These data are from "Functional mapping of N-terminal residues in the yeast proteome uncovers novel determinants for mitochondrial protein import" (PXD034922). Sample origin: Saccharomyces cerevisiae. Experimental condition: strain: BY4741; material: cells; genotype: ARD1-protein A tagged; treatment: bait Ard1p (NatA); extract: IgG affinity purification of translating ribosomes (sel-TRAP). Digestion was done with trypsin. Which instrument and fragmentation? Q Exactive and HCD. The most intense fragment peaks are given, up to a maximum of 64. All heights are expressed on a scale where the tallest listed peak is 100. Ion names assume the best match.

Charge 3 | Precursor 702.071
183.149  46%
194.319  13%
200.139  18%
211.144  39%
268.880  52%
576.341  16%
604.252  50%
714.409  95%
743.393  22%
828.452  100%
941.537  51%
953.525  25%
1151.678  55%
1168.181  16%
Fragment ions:
828.452: y7
714.409: y6
1151.678: y10
941.537: y8
183.149: internal IP-CO
211.144: internal IP
953.525: b9
743.393: b7
576.341: y10++
Peptide matches:
  LTEQTGIPLPLINPSELLR (prob. 90%)
Modifications: none
Formula: C95H162N24O29
Theoretical neutral mass: 2103.1940 Da
Explained intensity: 75%
Bond coverage: 5 of 18
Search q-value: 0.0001
Residues the ladder does not order: L1-I7, P8-L9, P10-L11, P14-R19